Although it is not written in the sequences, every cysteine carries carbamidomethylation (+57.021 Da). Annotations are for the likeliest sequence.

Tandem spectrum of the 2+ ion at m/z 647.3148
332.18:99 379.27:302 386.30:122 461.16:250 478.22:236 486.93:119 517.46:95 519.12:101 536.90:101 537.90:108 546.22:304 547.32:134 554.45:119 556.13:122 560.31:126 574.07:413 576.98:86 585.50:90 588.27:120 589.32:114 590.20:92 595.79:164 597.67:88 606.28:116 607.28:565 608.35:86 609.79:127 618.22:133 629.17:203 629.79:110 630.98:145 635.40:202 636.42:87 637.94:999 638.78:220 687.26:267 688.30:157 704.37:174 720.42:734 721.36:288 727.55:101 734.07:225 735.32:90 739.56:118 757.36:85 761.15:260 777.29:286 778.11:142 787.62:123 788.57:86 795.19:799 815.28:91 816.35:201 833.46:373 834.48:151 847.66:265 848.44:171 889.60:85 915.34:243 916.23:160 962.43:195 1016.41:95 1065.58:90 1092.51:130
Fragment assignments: y3 +TMK (379.27), y4 +V (478.22), y5 +E (607.28), y6 +I (720.42), y7 +I (833.46), y8 +E (962.43), y9++ +E (546.22), b3 +SDE (332.18), b4 +E (461.16), b5 +I (574.07), b6 +I (687.26), b7 +E (816.35), b8 +V (915.34), b9 +T (1016.41), precursor-H2O++ (637.94), y5 iso1 (608.35), b6 iso1 (688.30), y6 iso1 (721.36), y7 iso1 (834.48), b8 iso1 (916.23)
Best match: SDEEIIEVTMK
Probability correct: 99%
Mods: none
Elemental formula: C54H92N12O22S
Theoretical neutral mass: 1292.6170 Da
Intensity explained: 48%
Bond coverage: 8 of 10
From protein: Phytoene dehydrogenase (KP509_08G066500, A0A8T2UH88)
Protein positions: 453-463
Observed mass: 1292.615 Da
Order not shown by the fragments: S1-D2, M10-K11

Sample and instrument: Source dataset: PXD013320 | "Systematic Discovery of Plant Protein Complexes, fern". Organism of origin: Ceratopteris richardii. Conditions of this sample: run type: fraction series; material: frond extract; extract: native extract, size exclusion chromatography. Proteins were cut into peptides with trypsin. Instrument: Orbitrap Fusion. MS2 resolution: low (0.5 m/z tolerance).